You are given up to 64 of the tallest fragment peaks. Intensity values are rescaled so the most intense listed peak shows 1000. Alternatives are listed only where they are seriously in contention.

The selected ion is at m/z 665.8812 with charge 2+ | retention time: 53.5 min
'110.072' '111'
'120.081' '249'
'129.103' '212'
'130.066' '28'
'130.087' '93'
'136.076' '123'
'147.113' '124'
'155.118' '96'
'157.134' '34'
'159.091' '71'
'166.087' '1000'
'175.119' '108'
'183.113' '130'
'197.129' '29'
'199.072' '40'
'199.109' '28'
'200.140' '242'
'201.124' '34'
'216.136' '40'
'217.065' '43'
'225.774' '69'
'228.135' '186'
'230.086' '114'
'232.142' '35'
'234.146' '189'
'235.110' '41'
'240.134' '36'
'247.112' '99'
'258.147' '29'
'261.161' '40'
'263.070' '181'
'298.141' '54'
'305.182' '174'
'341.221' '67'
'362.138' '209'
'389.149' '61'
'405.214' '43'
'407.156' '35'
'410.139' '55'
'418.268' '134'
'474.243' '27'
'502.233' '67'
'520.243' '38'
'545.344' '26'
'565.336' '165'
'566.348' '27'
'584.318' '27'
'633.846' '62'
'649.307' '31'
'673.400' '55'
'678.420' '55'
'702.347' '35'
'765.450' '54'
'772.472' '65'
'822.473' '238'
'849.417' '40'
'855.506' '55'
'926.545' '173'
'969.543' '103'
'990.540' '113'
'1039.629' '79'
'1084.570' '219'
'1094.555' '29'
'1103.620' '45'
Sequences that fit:
#1 NLIAM(ox)VQTIVGR: 90%
Precursor mass error: +3.0 ppm
Matched intensity: 19%
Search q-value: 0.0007
Measured neutral mass: 1329.748 Da
Order taken from the database: N1-L2, A4-M5, T8-V10
Fragment annotation:
175.119: y1
200.140: a2
228.135: b2
232.142: y2
341.221: b3
545.344: y5
673.400: y6
772.472: y7
855.506: y8-CH4SO
926.545: y9-CH4SO
990.540: y9
1039.629: y10-CH4SO
1103.620: y10

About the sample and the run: Enzyme: trypsin. Fragmentation method: HCD.